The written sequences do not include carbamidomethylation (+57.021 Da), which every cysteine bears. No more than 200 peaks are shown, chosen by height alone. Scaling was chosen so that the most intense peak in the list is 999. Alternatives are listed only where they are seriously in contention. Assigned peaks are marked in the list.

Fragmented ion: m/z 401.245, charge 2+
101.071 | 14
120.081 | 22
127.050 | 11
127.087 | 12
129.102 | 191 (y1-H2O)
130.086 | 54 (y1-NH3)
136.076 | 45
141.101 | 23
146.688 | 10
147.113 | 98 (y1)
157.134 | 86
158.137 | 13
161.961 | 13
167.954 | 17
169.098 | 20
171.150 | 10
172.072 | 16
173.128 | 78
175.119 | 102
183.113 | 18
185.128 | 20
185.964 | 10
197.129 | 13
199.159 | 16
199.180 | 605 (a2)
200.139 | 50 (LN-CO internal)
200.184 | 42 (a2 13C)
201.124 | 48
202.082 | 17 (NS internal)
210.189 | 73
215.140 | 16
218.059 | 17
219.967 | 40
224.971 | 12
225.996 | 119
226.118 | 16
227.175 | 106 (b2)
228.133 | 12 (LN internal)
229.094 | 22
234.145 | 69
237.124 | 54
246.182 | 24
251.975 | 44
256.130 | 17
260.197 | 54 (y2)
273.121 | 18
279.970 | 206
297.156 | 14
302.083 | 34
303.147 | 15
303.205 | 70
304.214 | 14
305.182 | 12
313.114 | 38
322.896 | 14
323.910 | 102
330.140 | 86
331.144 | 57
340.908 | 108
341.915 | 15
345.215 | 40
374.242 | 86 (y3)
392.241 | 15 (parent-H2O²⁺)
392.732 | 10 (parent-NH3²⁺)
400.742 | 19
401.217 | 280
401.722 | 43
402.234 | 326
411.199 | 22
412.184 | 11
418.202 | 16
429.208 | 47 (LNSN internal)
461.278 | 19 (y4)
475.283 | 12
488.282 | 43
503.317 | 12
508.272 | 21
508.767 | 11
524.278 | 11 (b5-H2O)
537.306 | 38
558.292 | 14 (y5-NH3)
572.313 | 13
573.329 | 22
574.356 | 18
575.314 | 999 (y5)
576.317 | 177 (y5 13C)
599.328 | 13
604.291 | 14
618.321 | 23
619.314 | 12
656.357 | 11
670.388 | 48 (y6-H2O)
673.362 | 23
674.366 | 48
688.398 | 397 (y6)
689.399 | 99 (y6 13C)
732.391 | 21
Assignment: LLNSNLK
Confidence: probable
Other candidates: none
Mods: none
Formula: C35H64N10O11
Calculated monoisotopic mass: 800.4756 Da
Explained intensity: 51%
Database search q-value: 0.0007
Taxon: Saccharomyces cerevisiae
Neutral mass: 800.475 Da
Residues whose order the peaks leave open: none

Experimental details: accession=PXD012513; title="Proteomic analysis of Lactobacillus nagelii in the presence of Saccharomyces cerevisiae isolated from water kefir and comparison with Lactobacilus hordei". Experimental condition: organism: Liquorilactobacillus hordei; strain: TMW 1.1822; material: whole culture cells; treatment: none (single culture); time: 10 hour; medium: water kefir medium. The proteins had been digested by trypsin. Peptides were fragmented with HCD and the spectra were recorded on Q Exactive HF.